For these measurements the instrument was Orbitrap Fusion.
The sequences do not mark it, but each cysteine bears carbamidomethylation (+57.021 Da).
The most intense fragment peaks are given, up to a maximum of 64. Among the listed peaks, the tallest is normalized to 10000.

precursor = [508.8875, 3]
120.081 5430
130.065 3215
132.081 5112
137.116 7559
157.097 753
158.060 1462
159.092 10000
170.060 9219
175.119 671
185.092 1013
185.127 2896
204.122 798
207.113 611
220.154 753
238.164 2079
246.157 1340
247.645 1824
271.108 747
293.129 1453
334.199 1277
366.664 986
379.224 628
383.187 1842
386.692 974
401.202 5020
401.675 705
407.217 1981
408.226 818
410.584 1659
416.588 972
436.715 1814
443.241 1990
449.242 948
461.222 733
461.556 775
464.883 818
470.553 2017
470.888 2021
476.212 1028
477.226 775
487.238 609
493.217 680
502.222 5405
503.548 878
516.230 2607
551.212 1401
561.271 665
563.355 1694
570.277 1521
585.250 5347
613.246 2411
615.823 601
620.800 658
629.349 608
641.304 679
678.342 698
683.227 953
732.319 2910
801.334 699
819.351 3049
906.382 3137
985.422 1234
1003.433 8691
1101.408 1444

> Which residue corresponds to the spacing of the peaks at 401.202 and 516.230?
Taking the difference yields 115.028, in agreement with aspartate (D), residue mass 115.027.

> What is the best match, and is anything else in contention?
WTK(+8)PSSFS(ph)DSER(+10)
Probability: 99%

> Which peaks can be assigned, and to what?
{"185.127": "y1", "401.202": "y3", "516.230": "y4", "683.227": "y5", "1101.408": "y9", "551.212": "y9²⁺", "383.187": "y3-H2O", "585.250": "y5-H3PO4", "293.129": "y5-H3PO4²⁺", "732.319": "y6-H3PO4", "366.664": "y6-H3PO4²⁺", "819.351": "y7-H3PO4", "906.382": "y8-H3PO4", "1003.433": "y9-H3PO4", "502.222": "y9-H3PO4²⁺", "570.277": "y10-H3PO4²⁺", "620.800": "y11-H3PO4²⁺", "407.217": "b3-NH3", "678.342": "b6-NH3", "157.097": "int PS-CO", "185.092": "int PS", "220.154": "int TK(+8)-H2O", "238.164": "int TK(+8)", "120.081": "immonium F", "159.092": "immonium W", "408.226": "b3-NH3+i"}

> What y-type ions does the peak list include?
y1, y3, y4, y5 and y9.

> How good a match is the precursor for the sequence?
m/z (calc) = 508.8877; error = -0.4 ppm.

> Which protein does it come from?
LEM domain-containing protein 2 (LEMD2, Q8NC56), residues 492 to 503.

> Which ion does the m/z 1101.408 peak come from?
The ion y9 gives the peak at m/z 1101.408; it corresponds to the last 9 residues (PSSFSDSER), charge 1+.